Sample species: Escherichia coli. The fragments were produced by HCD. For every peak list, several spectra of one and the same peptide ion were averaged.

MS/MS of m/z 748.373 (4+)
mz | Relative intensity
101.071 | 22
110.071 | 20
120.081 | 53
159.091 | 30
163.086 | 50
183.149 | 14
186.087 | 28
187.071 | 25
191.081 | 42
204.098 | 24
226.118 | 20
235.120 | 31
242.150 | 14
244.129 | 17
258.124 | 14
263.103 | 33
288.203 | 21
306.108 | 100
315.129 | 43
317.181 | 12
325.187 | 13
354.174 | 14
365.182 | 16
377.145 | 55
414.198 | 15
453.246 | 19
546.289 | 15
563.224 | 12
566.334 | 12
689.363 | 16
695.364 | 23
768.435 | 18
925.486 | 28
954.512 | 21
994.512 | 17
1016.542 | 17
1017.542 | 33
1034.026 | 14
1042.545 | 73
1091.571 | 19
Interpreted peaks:
H immonium	110.071
F immonium	120.081
W immonium	159.091
int AAT-H2O	226.118
int AAT	244.129
b2	263.103
y2	288.203
int NPL	325.187
y8²⁺	546.289
y17³⁺	695.364
y6	768.435
y15²⁺	925.486
y7	954.512
y17-NH3²⁺	1034.026
y17²⁺	1042.545
y8	1091.571
Top candidate: FDAW(no2)AATVPHTIGNPLYHWTHLELR (confidence 90%)
Molecular formula: C139H196N38O37; Calculated monoisotopic mass: 2989.4624 Da; Backbone bonds with an ion: 7 of 24; Protein: Uronate isomerase (uxaC, P0A8G3); Taxon: Escherichia coli; Residues the ladder does not order: F1-D2, A3-V8, P9-H10, T11-Y17, T20-E23, L24-R25